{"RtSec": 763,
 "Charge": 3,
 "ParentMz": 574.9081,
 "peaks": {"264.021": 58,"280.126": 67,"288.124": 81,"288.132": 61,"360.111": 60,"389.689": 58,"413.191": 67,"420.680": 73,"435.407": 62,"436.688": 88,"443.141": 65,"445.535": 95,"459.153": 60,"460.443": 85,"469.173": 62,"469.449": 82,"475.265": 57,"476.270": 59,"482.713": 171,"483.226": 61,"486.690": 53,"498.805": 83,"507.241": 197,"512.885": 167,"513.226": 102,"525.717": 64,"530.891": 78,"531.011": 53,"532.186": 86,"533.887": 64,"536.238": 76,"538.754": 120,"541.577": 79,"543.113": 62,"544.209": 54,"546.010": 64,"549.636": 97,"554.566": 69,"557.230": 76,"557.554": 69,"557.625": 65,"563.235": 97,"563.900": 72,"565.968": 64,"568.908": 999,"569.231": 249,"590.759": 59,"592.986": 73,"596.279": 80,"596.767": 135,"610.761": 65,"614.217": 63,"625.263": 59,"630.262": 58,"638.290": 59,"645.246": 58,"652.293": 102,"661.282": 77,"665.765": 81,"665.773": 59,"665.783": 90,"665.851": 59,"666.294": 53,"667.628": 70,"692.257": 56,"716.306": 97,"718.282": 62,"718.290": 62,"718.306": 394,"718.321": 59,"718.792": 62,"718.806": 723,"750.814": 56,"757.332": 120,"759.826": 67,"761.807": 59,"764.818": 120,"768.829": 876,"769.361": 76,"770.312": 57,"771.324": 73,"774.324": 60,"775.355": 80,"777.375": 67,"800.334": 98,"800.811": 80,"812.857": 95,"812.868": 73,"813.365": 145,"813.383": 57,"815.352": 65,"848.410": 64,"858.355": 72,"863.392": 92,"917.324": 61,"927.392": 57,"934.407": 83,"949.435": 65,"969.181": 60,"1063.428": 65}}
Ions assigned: 507.241 y5, 638.290 y6 +M, 775.355 y7 +H, 538.754 y10++ +LTS, 596.279 y11++ +D, 718.306 y13++ +DE, 768.829 y14++ +T, 512.885 y14+++, 288.124 b3 +DAT, 532.186 b5 +DE, 716.306 b13++, 757.332 y7-H2O, 759.826 y14-H2O++, 800.334 b15-H2O++, 800.811 b15-NH3++, 568.908 precursor-H2O+++, 569.231 precursor-NH3+++
Proposed sequence: DATDEDLTSHMKSGES
Certainty: very strong, 99%
Calculated mass: 1721.7050 Da
Matched intensity: 37%
Bond coverage: 8 of 15
Taxon: Mus musculus
Order not fixed by the main ion series: D1-A2, D4-E5, L7-S9, K12-S13, G14-S16

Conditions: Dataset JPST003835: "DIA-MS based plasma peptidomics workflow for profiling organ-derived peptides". The sample comes from Mus musculus. Experimental condition: material: plasma; extract: endogenous peptide extract. The experiment did not involve protease digestion of the sample. Spectra from timsTOF HT.